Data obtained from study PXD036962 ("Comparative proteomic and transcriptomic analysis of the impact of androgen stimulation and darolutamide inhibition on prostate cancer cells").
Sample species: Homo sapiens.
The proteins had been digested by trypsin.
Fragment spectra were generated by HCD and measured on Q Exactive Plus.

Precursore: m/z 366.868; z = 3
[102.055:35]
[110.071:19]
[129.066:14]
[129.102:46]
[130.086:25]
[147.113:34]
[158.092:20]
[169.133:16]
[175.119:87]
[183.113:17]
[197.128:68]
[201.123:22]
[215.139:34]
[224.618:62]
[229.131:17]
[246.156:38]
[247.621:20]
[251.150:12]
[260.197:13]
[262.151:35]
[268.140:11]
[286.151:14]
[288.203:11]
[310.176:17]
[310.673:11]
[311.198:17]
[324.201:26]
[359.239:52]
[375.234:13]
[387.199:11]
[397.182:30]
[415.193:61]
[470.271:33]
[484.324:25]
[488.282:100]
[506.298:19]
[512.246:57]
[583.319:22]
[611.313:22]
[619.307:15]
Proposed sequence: EREPVELAR
Certainty: near certain
Runners-up: n/a
Mods: none | Monoisotopic mass: 1097.5829 Da | Source protein: NAD(+) hydrolase SARM1 (SARM1, Q6SZW1) | Organism: Homo sapiens | Observed mass: 1097.582 Da
Identified fragments: a1 at 102.055, y1-NH3 at 158.092, PV-CO internal at 169.133, y1 at 175.119, PV internal at 197.128, y2-NH3 at 229.131, y2 at 246.156, b4-H2O++ at 247.621, b2-H2O at 268.140, b2 at 286.151, y3 at 359.239, a3 at 387.199, b3-H2O at 397.182, b3 at 415.193, y4-H2O at 470.271, y4 at 488.282, b4 at 512.246, a5 at 583.319, b5 at 611.313